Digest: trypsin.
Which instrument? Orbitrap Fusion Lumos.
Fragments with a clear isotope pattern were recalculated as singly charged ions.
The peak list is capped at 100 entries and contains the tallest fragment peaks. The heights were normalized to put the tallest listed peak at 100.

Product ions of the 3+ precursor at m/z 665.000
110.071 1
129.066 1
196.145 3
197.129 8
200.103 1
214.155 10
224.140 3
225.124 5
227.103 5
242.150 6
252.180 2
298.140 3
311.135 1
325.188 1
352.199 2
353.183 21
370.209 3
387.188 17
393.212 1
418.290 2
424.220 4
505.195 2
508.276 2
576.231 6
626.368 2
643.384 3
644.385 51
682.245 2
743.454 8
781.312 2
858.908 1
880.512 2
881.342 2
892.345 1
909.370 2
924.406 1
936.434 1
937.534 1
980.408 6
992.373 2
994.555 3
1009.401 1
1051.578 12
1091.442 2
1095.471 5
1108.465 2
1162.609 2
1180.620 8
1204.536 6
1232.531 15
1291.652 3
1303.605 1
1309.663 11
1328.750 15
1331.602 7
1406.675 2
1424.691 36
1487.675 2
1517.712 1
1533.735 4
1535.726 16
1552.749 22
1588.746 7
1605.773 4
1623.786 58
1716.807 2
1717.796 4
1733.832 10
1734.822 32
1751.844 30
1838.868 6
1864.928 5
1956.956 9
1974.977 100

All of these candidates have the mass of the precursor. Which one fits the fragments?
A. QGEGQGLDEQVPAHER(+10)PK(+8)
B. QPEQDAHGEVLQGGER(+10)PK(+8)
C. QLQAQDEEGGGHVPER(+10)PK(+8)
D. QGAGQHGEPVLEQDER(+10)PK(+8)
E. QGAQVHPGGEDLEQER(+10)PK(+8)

Candidate C. The matched b and y ions number 4 for A, 5 for B, 18 for C, 4 for D and 4 for E.

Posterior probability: 99%
Peak labels: immonium H (110.071), int. VP (197.129), int. QA (200.103), a2 (214.155), b2-18 (224.140), b2-17 (225.124), int. PE (227.103), b2 (242.150), y2 (252.180), b3-18 (352.199), b3-17 (353.183), b3 (370.209), int. PER(+10) (393.212), y3 (418.290), b4-17 (424.220), y5-18 (626.368), y5 (644.385), y6 (743.454), y7 (880.512), b8-18 (924.406), y8 (937.534), y9 (994.555), y10 (1051.578), b11-18 (1095.471), y11-18 (1162.609), y11 (1180.620), b12-18 (1232.531), y12-18 (1291.652), y12 (1309.663), b13-18 (1331.602), y13-18 (1406.675), y13 (1424.691), y14-17 (1535.726), y14 (1552.749), y15-18 (1605.773), y15 (1623.786), y16-18 (1733.832), y16-17 (1734.822), y16 (1751.844), b17 (1838.868), y17 (1864.928)